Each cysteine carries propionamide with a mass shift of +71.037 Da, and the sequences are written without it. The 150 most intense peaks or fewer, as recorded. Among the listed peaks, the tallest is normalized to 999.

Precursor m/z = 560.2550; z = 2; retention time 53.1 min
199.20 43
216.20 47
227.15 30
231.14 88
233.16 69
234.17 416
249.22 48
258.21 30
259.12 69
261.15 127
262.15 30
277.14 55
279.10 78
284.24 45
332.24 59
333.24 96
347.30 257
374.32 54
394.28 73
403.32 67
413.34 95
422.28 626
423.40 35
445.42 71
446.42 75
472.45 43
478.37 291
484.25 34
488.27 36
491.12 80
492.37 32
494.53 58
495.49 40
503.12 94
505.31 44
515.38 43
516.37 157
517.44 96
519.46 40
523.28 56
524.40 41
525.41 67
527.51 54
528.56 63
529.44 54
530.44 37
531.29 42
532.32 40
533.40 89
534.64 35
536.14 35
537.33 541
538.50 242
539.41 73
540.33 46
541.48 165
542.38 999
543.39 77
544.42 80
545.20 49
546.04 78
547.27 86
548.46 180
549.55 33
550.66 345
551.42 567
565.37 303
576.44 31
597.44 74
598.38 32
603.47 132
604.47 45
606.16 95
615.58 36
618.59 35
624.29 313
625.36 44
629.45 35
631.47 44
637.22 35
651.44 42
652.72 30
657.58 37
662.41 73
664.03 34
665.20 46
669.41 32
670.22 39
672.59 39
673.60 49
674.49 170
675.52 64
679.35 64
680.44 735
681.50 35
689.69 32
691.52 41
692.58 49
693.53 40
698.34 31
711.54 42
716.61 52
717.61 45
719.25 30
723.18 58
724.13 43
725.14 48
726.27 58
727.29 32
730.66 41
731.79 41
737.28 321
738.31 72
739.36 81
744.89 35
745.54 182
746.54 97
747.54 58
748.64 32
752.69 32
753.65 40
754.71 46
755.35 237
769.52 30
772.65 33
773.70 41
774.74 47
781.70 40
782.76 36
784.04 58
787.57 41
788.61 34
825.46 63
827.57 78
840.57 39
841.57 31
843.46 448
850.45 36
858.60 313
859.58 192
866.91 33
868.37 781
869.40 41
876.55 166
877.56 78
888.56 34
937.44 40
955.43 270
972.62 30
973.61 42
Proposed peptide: EFYDSMISK (near certain, 99%)
Modifications: none
Molecular formula: C50H74N10O17S
Share of listed intensity explained: 42%
Backbone bonds with an ion: 6 of 8
Protein: Glutamine--fructose-6-phosphate aminotransferase [isomerizing] (glmS, Q18CK9)
Order taken from the database: E1-F2, S8-K9
Fragment matches:
- y2, 234.17
- a2, 249.22
- b2-H2O, 259.12
- b2, 277.14
- y3, 347.30
- y7-H2O²⁺, 413.34
- y7²⁺ or b3-H2O, 422.28
- y4, 478.37
- b4-H2O, 537.33
- b4-H2O iso1, 538.50
- y5-H2O, 547.27
- parent-H2O²⁺, 551.42
- y5, 565.37
- b5-H2O, 624.29
- b5-H2O iso1, 625.36
- y6-H2O, 662.41
- y6, 680.44
- y6 iso1, 681.50
- b6-H2O, 755.35
- y7-H2O, 825.46
- y7, 843.46
- b7-H2O, 868.37
- b7-H2O iso1, 869.40
- b8-H2O, 955.43

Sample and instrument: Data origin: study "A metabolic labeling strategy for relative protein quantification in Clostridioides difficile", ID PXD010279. The sample is from Clostridioides difficile 630. The study establishes 15N metabolic labeling for relative protein quantification in Clostridioides difficile 630Δerm. Cytosolic proteomes of cells grown in complex medium (BHI) and two minimal media (CDMM, CDCM), harvested in late exponential and early stationary phase in biological triplicates, were spiked with a 15N-labelled heavy standard and compared with label-free quantification (NSAF, LFQ). Sample details: strain: 630Δerm; material: cells; extract: cytosolic protein fraction; medium: brain heart infusion (BHI) complex medium; time: late exponential phase; internal standard: 15N-labelled cells grown on 15N-CDCM. Protein cleavage by trypsin. Instrument: LTQ Orbitrap Velos; fragmentation: CID. Low-resolution MS/MS; allow 0.5 m/z on fragment masses.